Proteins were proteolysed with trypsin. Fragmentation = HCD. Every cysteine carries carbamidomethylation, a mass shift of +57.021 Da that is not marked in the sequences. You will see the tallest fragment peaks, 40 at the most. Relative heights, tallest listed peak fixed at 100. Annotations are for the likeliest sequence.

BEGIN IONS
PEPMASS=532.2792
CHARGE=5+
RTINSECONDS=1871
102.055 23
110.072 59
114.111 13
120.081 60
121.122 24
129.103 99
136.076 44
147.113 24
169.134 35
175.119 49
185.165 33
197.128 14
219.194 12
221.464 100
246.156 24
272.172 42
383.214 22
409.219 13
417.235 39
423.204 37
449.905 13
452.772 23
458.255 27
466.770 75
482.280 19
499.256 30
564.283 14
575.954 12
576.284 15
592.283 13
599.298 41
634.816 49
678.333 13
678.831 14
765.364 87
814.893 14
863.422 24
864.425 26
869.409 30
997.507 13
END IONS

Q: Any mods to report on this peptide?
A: Nope.

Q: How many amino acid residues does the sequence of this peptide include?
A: The peptide is 25 residues long.

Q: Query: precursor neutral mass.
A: Subtract 1.00728 from the m/z and multiply the result by 5: 2656.360 Da.

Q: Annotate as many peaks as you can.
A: {"102.06": "imm. E", "110.07": "imm. H", "169.13": "internal VP-28", "175.12": "y1", "197.13": "internal VP", "246.16": "y2", "383.21": "y3", "417.24": "b8^2", "458.26": "b9-17^2", "466.77": "b9^2", "482.28": "y4", "499.26": "y8^2", "575.95": "y16^3", "576.28": "y16^3 M+1", "592.28": "internal PGHSNV", "599.30": "y10^2", "634.82": "y11^2", "678.33": "y12^2", "678.83": "y12^2 M+1", "765.36": "y14^2", "814.89": "y15^2", "863.42": "y16^2", "869.41": "y7", "997.51": "y8"}

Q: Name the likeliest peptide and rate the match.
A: KIVPGHSNVPVSSSAAEKEEEVHAR
Estimated confidence: firm
Other candidates: -

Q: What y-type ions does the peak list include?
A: y1, y2, y3, y4, y7, y8, y10, y11, y12, y14, y15 and y16.

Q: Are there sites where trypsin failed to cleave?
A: 2, C-terminal to K1 and K18.